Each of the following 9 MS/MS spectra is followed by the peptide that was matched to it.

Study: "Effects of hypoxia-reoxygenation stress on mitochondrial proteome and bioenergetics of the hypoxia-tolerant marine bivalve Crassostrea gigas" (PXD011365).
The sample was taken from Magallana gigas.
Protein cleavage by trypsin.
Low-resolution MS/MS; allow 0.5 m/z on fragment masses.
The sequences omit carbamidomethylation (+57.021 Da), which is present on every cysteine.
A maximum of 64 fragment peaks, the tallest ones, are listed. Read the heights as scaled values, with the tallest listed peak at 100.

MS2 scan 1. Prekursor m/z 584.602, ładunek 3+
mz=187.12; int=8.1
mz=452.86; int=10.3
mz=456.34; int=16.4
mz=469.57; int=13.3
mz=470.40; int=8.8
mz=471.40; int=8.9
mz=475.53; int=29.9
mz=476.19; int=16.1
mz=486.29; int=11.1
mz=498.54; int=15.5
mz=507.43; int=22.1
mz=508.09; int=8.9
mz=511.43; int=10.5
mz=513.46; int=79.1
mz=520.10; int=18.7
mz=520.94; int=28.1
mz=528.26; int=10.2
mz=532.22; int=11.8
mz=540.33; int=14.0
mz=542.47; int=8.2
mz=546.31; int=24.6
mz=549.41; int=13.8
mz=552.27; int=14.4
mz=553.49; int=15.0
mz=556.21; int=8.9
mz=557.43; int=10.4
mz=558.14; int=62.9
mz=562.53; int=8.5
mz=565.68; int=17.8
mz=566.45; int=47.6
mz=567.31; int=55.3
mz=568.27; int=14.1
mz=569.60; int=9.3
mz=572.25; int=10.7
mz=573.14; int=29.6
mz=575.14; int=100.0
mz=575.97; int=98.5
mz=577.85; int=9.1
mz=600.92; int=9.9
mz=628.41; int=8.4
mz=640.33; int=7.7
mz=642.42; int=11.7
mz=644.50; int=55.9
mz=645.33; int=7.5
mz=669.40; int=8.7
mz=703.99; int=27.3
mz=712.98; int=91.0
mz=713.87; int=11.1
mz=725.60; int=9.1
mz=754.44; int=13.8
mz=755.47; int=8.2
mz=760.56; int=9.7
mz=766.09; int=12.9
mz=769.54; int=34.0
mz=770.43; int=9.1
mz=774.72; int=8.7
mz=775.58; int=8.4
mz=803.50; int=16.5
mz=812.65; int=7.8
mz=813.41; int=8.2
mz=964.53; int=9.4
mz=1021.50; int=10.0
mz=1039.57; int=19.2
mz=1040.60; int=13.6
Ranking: {"DVIHSCPNCHQTVGK": "near certain, 99%"}
Labelled peaks: 712.98 (y12++); 513.46 (y13+++); 644.50 (y11++); 769.54 (y13++); 520.94 (y9++); 803.50 (b14++); 552.27 (b5+); 532.22 (y5+); 600.92 (y10++); 725.60 (b12++); 774.72 (b13++); 669.40 (y6+); 542.47 (b9++); 187.12 (a2+ or y2-NH3+)

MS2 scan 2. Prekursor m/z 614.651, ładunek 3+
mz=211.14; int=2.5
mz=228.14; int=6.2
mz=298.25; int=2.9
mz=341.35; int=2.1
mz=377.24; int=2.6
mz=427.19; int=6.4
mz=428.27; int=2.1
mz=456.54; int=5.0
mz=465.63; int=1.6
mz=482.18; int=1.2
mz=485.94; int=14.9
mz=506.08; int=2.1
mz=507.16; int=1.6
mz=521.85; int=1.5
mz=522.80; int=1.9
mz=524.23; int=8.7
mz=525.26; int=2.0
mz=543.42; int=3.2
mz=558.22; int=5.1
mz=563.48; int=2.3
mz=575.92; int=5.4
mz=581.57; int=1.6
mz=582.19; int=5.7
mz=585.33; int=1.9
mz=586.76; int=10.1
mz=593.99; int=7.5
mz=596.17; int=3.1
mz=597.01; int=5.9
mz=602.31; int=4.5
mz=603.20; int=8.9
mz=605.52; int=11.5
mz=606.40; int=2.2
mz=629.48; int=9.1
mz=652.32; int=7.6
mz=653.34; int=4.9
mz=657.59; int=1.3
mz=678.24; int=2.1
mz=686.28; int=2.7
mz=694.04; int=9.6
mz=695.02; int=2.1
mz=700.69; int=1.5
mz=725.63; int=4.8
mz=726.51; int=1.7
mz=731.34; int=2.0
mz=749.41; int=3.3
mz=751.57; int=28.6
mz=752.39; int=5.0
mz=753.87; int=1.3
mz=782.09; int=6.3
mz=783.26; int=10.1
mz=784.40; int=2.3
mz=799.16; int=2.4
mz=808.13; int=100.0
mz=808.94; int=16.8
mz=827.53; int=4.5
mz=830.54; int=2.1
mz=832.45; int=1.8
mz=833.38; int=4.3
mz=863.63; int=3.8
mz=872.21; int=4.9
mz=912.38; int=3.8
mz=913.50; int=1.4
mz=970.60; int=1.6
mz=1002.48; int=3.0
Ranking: {"VQLDEATDPWGVKVER": "very likely, 90%"}
Labelled peaks: 808.13 (y14++); 751.57 (y13++); 485.94 (y8++); 694.04 (y12++); 629.48 (y11++); 593.99 (y10++); 228.14 (b2+); 543.42 (y9++); 211.14 (b2-NH3+); 341.35 (b3+); 970.60 (y8+)

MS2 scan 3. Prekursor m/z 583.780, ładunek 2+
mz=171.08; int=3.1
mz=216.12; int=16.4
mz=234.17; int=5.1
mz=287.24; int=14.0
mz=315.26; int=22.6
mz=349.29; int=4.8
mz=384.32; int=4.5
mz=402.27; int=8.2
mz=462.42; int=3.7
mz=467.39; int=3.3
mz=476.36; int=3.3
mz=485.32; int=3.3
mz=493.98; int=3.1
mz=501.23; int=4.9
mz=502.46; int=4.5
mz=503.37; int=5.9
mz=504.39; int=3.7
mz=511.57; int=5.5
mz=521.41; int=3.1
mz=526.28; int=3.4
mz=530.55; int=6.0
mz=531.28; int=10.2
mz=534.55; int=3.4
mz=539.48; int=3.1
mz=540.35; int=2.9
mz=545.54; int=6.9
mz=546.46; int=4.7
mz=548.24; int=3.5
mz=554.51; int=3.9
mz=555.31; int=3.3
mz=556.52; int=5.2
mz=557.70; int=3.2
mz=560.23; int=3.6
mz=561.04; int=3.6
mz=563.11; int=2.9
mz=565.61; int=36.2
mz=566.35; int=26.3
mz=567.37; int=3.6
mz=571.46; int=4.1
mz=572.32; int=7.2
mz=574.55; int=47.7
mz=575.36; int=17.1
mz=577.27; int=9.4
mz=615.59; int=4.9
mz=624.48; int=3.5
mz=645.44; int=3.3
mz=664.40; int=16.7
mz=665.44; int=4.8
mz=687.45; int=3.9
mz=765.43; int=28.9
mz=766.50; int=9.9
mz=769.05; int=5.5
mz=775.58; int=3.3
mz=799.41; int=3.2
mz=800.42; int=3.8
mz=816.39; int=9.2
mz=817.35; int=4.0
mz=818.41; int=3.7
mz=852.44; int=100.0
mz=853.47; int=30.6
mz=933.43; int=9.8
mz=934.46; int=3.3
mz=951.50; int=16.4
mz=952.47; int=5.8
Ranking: {"SGAVSTSDLDSK": "near certain, 99%"}
Labelled peaks: 852.44 (y8+); 574.55 (precursor-H2O++); 853.47 (y8+ 13C); 765.43 (y7+); 315.26 (b4+); 664.40 (y6+); 951.50 (y9+); 216.12 (b3+); 287.24 (a4+); 531.28 (y11-H2O++); 766.50 (y7+ 13C); 933.43 (b10+); 577.27 (y5+); 402.27 (b5+); 572.32 (b7-H2O+); 503.37 (b6+); 952.47 (y9+ 13C); 234.17 (y2+); 665.44 (y6+ 13C); 349.29 (y3+); 384.32 (b5-H2O+); 800.42 (b9-H2O+); 462.42 (y4+); 485.32 (b6-H2O+)

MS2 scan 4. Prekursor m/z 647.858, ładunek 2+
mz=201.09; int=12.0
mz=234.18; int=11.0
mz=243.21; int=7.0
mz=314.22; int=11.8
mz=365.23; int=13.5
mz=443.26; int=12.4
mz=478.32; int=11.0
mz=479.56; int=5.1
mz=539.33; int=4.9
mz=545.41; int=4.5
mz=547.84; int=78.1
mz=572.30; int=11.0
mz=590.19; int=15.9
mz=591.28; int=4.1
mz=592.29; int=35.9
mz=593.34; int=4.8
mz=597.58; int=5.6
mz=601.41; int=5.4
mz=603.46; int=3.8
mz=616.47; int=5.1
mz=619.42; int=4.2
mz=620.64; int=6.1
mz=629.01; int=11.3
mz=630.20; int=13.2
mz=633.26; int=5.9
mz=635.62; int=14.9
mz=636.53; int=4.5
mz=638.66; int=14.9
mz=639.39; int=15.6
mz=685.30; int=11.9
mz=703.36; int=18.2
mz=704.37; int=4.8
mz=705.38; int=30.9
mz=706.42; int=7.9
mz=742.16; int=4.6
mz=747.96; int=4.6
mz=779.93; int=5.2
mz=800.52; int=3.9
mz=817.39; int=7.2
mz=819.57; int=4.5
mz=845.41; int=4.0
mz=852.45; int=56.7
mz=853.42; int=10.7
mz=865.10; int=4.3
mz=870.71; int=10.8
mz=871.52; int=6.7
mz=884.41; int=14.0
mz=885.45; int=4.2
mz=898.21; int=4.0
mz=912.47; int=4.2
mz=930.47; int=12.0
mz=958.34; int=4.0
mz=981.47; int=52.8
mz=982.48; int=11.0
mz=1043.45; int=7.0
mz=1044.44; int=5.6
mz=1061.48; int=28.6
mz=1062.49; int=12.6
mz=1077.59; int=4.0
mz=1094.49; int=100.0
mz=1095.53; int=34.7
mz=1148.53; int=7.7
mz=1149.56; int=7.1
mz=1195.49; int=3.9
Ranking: {"TVIEFINLMSK": "near certain, 98%"}
Labelled peaks: 1094.49 (y9+); 547.84 (y9++); 852.45 (y7+); 981.47 (y8+); 592.29 (y5+); 1095.53 (y9+ 13C); 705.38 (y6+); 1061.48 (b9+); 703.36 (b6+); 590.19 (b5+); 638.66 (precursor-H2O++); 365.23 (y3+); 1062.49 (b9+ 13C); 443.26 (b4+); 201.09 (b2+); 930.47 (b8+); 685.30 (b6-H2O+); 314.22 (b3+); 572.30 (b5-H2O+); 478.32 (y4+); 982.48 (y8+ 13C); 234.18 (y2+); 853.42 (y7+ 13C); 706.42 (y6+ 13C); 1148.53 (b10+); 817.39 (b7+); 1149.56 (b10+ 13C); 1043.45 (b9-H2O+); 593.34 (y5+ 13C); 704.37 (b6+ 13C); 912.47 (b8-H2O+); 591.28 (b5+ 13C); 1077.59 (y9-NH3+); 800.52 (b7-NH3+)

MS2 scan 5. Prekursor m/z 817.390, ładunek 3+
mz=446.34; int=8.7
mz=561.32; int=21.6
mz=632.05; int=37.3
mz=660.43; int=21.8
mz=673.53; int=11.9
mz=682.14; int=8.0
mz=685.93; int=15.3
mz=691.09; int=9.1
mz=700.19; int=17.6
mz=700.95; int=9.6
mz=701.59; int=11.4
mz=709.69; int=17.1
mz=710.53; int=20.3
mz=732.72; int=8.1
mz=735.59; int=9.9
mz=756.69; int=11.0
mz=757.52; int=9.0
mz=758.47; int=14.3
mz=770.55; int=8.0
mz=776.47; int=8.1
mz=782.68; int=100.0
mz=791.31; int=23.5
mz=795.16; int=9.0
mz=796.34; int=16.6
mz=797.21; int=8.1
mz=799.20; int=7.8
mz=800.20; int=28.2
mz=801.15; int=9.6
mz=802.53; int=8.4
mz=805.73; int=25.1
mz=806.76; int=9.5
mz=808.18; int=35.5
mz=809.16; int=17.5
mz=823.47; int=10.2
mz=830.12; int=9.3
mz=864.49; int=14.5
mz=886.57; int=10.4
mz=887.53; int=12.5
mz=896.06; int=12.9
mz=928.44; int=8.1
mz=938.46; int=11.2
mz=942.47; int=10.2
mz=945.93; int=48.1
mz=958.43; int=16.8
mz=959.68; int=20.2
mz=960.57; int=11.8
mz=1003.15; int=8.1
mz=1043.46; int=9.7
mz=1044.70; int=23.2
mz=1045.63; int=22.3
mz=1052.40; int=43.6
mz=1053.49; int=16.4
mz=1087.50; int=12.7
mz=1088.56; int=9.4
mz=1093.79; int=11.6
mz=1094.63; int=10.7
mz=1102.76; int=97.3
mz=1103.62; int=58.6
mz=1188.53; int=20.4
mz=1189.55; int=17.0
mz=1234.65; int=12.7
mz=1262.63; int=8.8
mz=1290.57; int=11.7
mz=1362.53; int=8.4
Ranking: {"FVDGLM(ox)IHSGDPINDYVDTAVR": "near certain, 99%"}
Labelled peaks: 1102.76 (y20++); 945.93 (b17++); 1052.40 (y9+); 632.05 (y11++); 660.43 (y6+); 561.32 (y5+); 1188.53 (b11+); 700.19 (b13++); 1189.55 (b11+ 13C); 896.06 (b16++); 938.46 (y8+); 886.57 (y16++); 823.47 (y7+); 735.59 (y20+++); 830.12 (y15++); 1262.63 (y11+); 446.34 (y4+); 1003.15 (b18++)

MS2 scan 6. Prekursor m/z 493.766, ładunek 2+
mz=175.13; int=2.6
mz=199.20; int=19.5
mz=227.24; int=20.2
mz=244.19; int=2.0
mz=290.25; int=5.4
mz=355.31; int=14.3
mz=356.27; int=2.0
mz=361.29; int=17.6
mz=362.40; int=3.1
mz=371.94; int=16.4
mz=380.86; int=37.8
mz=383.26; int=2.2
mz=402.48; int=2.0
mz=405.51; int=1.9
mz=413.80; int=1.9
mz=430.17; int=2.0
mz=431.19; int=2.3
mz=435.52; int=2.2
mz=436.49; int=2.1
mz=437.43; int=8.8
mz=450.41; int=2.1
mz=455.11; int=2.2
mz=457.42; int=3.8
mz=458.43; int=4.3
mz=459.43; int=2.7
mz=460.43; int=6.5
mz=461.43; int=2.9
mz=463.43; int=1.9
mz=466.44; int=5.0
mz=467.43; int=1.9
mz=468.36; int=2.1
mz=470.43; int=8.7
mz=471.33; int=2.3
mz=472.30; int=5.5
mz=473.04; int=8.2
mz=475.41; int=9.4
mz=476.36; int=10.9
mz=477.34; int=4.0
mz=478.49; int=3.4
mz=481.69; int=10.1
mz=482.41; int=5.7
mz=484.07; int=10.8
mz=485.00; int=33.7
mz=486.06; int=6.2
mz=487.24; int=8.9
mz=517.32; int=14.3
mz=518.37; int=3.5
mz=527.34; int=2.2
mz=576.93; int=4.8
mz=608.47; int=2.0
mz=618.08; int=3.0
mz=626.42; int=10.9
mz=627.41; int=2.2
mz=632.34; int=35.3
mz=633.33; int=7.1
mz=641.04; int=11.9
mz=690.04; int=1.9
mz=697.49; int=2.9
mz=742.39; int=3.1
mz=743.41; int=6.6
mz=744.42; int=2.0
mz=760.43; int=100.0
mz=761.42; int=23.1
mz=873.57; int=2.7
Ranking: {"IIQDGVADR": "near certain, 99%"}
Labelled peaks: 760.43 (y7+); 380.86 (y7++); 632.34 (y6+); 485.00 (precursor-H2O++); 761.42 (y7+ 13C); 227.24 (b2+); 199.20 (a2+); 361.29 (y3+); 371.94 (y7-H2O++); 355.31 (b3+); 517.32 (y5+); 626.42 (b6+); 437.43 (y8++); 470.43 (b4+); 633.33 (y6+ 13C); 743.41 (y7-NH3+); 460.43 (y4+); 290.25 (y2+); 518.37 (y5+ 13C); 742.39 (y7-H2O+); 362.40 (y3+ 13C); 697.49 (b7+); 873.57 (y8+); 175.13 (y1+); 471.33 (b4+ 13C); 527.34 (b5+); 627.41 (b6+ 13C); 608.47 (b6-H2O+); 744.42 (y7-NH3+ 13C); 356.27 (b3+ 13C)

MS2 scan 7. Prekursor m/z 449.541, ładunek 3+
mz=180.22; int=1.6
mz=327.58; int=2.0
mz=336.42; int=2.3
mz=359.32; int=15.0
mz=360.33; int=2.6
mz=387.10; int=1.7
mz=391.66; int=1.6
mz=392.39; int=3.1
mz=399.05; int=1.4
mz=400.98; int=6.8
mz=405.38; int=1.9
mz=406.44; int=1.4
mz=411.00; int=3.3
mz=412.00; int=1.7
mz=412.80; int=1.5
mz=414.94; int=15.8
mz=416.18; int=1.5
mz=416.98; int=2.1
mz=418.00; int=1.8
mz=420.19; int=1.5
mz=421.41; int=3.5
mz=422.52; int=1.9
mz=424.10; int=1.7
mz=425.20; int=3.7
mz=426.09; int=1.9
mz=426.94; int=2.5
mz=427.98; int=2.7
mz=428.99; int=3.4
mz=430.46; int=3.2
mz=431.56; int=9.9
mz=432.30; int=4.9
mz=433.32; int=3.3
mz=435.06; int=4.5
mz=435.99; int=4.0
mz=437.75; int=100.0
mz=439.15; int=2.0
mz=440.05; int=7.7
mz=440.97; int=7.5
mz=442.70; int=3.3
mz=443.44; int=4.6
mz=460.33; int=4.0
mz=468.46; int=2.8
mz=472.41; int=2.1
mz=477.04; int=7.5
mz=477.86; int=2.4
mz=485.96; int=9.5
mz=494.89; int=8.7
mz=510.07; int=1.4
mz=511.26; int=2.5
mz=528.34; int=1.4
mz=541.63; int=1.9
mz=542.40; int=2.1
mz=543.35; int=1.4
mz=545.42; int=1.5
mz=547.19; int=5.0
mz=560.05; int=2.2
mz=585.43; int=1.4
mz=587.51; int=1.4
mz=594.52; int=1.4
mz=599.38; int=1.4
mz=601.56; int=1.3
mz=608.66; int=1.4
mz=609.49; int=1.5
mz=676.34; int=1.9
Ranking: {"SGNHFQESTPSR": "near certain, 99%"}
Labelled peaks: 414.94 (y11-H2O+++ or y11-NH3+++); 359.32 (y3+); 485.96 (b9-H2O++); 494.89 (b9++); 547.19 (y5+); 460.33 (y4+); 360.33 (y3+ 13C)

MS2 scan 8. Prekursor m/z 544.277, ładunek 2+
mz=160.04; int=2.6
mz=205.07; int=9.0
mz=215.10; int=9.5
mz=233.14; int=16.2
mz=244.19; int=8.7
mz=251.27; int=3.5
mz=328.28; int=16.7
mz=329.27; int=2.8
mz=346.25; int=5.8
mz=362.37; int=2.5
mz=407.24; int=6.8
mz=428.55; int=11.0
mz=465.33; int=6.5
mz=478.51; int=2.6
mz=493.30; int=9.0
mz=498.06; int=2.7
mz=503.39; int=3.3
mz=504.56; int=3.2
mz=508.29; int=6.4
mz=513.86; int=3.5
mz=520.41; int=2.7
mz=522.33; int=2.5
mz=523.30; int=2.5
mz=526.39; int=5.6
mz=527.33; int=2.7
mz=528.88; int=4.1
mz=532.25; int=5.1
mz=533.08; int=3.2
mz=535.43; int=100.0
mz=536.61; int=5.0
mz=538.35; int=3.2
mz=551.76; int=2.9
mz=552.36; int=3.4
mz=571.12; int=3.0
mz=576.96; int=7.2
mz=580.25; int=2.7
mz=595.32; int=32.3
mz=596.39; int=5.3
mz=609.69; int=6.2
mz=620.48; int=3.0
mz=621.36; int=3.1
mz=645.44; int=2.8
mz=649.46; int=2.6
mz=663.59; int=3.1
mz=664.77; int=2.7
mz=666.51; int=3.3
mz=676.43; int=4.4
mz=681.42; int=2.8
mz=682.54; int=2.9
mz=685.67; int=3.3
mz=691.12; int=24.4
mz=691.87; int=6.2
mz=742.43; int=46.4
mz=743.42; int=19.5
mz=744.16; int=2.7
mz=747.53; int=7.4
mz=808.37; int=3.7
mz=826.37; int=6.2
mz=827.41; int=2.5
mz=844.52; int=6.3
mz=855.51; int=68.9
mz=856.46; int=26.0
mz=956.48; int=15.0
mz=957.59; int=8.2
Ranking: {"MTLFSTYPK": "near certain, 99%"}
Labelled peaks: 535.43 (precursor-H2O++); 855.51 (y7+); 742.43 (y6+); 595.32 (y5+); 856.46 (y7+ 13C); 743.42 (y6+ 13C); 328.28 (b3-H2O+); 233.14 (b2+); 956.48 (y8+); 428.55 (y7++); 215.10 (b2-H2O+); 205.07 (a2+); 493.30 (b4+); 244.19 (y2+); 957.59 (y8+ 13C); 407.24 (y3+); 465.33 (a4+); 508.29 (y4+); 844.52 (b7+); 826.37 (b7-H2O+); 346.25 (b3+); 596.39 (y5+ 13C); 552.36 (a5+); 681.42 (b6+); 580.25 (b5+); 827.41 (b7-H2O+ 13C)

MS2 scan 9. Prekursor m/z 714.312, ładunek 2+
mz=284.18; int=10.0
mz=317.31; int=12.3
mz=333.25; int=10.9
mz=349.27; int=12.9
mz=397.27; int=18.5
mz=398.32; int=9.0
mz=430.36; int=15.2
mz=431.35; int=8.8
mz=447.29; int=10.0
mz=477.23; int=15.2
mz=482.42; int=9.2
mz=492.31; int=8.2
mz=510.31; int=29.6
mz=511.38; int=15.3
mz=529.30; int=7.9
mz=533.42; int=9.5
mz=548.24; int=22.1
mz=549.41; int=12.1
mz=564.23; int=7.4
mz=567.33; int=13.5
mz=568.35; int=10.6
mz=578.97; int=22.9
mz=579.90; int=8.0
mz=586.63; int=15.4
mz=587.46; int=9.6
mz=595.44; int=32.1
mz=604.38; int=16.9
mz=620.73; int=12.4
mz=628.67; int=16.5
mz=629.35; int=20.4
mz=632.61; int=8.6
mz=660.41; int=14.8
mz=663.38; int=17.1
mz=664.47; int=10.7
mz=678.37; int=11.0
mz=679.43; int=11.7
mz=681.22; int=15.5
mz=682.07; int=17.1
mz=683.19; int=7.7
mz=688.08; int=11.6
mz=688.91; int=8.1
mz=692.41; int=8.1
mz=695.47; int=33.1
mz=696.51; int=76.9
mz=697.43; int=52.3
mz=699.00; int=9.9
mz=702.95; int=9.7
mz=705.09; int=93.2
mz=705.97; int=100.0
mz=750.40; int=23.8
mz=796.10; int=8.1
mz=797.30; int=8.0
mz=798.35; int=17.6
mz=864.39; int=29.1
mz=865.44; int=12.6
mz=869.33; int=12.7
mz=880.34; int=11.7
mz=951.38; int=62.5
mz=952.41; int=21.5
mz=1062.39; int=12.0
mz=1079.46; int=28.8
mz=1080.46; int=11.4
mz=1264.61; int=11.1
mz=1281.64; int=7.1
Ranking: {"YGQQSNSDTNWK": "near certain, 99%"}
Labelled peaks: 705.09 (precursor-H2O++); 951.38 (y8+); 595.44 (y10-H2O++); 864.39 (y7+); 1079.46 (y9+); 750.40 (y6+); 548.24 (y4+); 952.41 (y8+ 13C); 663.38 (y5+); 604.38 (y10++); 477.23 (b4+); 349.27 (b3+); 865.44 (y7+ 13C); 880.34 (b8+); 1080.46 (y9+ 13C); 1264.61 (y11+); 678.37 (b6+); 333.25 (y2+); 447.29 (y3+); 564.23 (b5+); 1281.64 (b11+)